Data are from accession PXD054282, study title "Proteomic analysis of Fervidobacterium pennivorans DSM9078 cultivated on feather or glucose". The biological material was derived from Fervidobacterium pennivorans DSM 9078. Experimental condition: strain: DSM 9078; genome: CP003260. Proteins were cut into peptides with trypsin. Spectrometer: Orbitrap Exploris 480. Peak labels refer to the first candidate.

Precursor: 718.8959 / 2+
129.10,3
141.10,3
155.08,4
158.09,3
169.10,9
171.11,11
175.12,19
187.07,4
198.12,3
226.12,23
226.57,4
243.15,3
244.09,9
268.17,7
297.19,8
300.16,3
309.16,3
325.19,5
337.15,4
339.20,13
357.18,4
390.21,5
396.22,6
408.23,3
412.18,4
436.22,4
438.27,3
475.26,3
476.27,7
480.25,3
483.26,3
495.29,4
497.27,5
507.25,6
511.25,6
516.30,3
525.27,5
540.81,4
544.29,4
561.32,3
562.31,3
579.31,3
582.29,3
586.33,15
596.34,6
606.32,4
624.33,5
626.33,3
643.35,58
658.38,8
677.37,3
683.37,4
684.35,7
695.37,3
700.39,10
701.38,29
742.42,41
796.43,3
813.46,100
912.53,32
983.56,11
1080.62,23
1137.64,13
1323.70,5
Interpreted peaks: 141.10 internal PA-CO, 155.08 internal GP, 158.09 y1-NH3, 169.10 internal PA, 171.11 b2, 175.12 y1, 187.07 internal GE, 226.12 internal GPA, 244.09 internal GEG, 268.17 internal PAV, 300.16 b3, 325.19 internal GPAV, 339.20 internal PAVA, 357.18 b4, 390.21 y3, 436.22 b5-H2O, 438.27 internal PAVAV, 495.29 internal PAVAVG, 497.27 a6, 507.25 b6-H2O, 525.27 b6, 540.81 y11 2+, 586.33 y5, 596.34 a7, 606.32 b7-H2O, 624.33 b7, 626.33 y6-NH3, 643.35 y6, 677.37 b8-H2O, 695.37 b8, 742.42 y7, 796.43 y8-NH3, 813.46 y8, 912.53 y9, 983.56 y10, 1080.62 y11, 1137.64 y12, 1323.70 y14
Ranked matches:
1. IGEGPAVAVGPVTNR [0.99]
Formula: C62H105N19O20
Intensity explained: 77%
Backbone bonds with an ion: 12 of 14
From protein: Peptidase family protein (Ferpe_1345, H9UD29)
Residues: 248-262
Species: Fervidobacterium pennivorans
Precursor neutral mass: 1435.777 Da
Stretches of unproven order: P11-V12, T13-N14